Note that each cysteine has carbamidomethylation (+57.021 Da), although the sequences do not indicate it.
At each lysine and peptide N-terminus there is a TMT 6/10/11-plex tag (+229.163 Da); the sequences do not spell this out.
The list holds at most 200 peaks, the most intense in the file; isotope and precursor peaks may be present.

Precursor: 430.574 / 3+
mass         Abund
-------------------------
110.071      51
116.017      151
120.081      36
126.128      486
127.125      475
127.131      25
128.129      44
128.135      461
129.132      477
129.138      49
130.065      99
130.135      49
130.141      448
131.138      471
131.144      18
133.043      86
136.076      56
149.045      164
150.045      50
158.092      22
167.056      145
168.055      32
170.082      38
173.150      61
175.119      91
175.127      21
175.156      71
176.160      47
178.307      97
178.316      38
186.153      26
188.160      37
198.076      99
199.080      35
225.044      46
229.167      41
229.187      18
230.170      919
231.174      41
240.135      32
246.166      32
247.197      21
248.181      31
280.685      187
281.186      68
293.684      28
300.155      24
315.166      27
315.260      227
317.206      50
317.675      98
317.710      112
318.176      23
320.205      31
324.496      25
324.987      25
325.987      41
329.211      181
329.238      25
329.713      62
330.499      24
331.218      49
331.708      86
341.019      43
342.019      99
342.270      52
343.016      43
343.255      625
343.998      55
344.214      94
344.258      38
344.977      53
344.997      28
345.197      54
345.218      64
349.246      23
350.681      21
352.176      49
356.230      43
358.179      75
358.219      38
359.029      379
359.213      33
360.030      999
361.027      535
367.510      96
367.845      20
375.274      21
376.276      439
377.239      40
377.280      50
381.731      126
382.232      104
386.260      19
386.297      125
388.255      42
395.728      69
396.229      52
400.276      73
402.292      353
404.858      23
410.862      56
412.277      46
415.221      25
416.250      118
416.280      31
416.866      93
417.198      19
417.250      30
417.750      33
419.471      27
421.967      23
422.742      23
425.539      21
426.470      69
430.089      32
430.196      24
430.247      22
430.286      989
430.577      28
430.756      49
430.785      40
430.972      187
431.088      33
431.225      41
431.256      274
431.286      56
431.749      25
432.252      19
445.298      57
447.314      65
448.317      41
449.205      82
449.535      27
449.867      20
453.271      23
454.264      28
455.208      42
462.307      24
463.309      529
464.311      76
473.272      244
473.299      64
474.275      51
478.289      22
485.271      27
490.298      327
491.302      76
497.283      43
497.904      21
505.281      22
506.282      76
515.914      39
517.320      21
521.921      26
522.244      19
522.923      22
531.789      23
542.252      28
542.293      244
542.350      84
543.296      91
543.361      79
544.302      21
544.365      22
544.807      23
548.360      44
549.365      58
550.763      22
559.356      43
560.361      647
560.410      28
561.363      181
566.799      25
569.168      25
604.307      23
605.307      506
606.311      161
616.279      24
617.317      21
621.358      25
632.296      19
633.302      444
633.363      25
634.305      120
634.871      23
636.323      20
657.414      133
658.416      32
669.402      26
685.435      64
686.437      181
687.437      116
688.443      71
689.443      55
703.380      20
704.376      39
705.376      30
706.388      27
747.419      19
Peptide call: WGCPPSK
Chance of being right: 0.99
Theoretical neutral mass: 1288.7004 Da; Cleavages seen: 6 of 6; Neutral mass: 1288.700 Da; Stretches of unproven order: none
Peak assignments: tag reporter at 126.128, tag reporter at 127.125, tag reporter at 127.131, tag reporter at 128.129, tag reporter at 128.135, tag reporter at 129.132, tag reporter at 129.138, tag reporter at 130.135, tag reporter at 130.141, tag reporter at 131.138, tag reporter at 131.144, immonium C(cam) at 133.043, intact tag at 230.170, intact tag 13C at 231.174, y3++ at 280.685, y3++ 13C at 281.186, y4-H2O++ at 320.205, y4++ at 329.211, y4++ 13C at 329.713, y1 at 376.276, y1 13C at 377.280, a1 at 388.255, b1 at 416.250, prec+++ at 430.577, y2-H2O at 445.298, y2 at 463.309, y2 13C at 464.311, b2 at 473.272, b2 13C at 474.275, y3-H2O at 542.350, y3 at 560.361, y3 13C at 561.363, a3 at 605.307, a3 13C at 606.311, b3 at 633.302, b3 13C at 634.305, y4 at 657.414, y4 13C at 658.416

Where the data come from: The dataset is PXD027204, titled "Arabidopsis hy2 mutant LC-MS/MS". The material is from Arabidopsis thaliana. The study asks how the phytochromobilin synthase gene HY2 takes part in the salt stress response of Arabidopsis. Seedlings of wild type (Col-4) and the hy2 mutant were treated with 200 mM NaCl or water (mock) for 5 h. Proteins were compared by TMT6-labelled quantitative proteomics with peptide pre-fractionation. Seedlings lysed in urea/SDS buffer, FASP digestion, TMT6 labelling, offline pre-fractionation on Ultimate 3000, nano-LC-MS/MS on Orbitrap Fusion Lumos with EASY-nLC; Proteome Discoverer 2.1 and Scaffold Q+. The sample: strain: Col-4; material: seedlings; genotype: wild type; medium: half-strength Murashige and Skoog, 1% sucrose, agar; fraction: 5. The protease used was trypsin. Instrument: Orbitrap Fusion Lumos (fragmentation by HCD).